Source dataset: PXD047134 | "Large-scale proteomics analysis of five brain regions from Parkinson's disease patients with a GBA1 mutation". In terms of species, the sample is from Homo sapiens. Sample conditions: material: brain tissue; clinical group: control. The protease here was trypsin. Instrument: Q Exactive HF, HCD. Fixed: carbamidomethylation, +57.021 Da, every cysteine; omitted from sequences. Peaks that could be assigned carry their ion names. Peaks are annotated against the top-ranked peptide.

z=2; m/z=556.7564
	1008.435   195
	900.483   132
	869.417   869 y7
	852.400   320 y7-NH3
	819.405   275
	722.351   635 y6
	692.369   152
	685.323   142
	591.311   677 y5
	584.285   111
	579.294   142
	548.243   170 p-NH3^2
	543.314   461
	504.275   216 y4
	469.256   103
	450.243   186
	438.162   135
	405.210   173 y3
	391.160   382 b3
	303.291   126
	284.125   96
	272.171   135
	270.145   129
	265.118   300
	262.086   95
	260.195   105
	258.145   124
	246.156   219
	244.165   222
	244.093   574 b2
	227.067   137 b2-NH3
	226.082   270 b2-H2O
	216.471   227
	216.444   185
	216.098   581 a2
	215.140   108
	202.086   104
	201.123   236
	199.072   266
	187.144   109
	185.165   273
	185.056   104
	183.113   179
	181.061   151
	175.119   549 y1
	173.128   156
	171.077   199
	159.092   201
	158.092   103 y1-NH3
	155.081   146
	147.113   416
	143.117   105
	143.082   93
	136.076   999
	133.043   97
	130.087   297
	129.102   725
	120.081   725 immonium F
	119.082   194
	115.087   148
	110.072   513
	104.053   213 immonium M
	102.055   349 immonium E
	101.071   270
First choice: NEFMSVTER
P(correct): 0.99
Modified residues: none; Molecular formula: C46H73N13O17S; Calculated mass: 1111.4968 Da; Precursor error: +1.3 ppm; Intensity explained: 41%; Cleavages seen: 6 of 8; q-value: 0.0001; Protein's organism: Homo sapiens; Order not shown by the fragments: N1-E2, T7-E8